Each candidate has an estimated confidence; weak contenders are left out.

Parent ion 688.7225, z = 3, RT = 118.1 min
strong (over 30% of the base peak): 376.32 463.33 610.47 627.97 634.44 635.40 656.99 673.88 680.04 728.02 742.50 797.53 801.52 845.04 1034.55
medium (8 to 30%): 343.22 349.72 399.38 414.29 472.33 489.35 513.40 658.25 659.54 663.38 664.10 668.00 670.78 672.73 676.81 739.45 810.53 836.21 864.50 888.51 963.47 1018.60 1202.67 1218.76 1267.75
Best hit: K(tmt)NPEVPVNFAEFSK(tmt), probability 90%; (tmt)-KNPEVPVNFAEFSK(tmt), probability 10%
Localization is not certain.
Formula: C90[13C]8H152N20[15N]2O26
Mass error: -0.0 ppm
Share of listed intensity explained: 54%
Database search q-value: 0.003
Residues the ladder does not order: K1-N2, P3-E4, P6-F9
Marked peaks for the leading candidate:
376.32,y_1
463.33,y_2
610.47,y_3
739.45,y_4
810.53,y_5
1267.75,y_9
634.44,y_9²⁺
472.33,b_2
349.72,b_4²⁺
797.53,b_5
399.38,b_5²⁺
627.97,b_9²⁺
663.38,b_10²⁺
728.02,b_11²⁺
801.52,b_12²⁺
845.04,b_13²⁺
836.21,b_13-H2O²⁺

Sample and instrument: Species of origin: Homo sapiens. Conditions of this sample: run type: fraction series; strain: Jurkat; material: cells; health: T-cell acute lymphoblastic leukemia cell line; time: 4 hours; tmt channels: vehicle (DMSO) x3, ALV1 1 µM, ALV2 1 µM; fraction: 10. The peptides come from proteins digested with trypsin. Peptides were fragmented with CID and the spectra were recorded on Orbitrap Fusion Lumos. Fragments were measured at unit resolution, so match them within 0.5 m/z.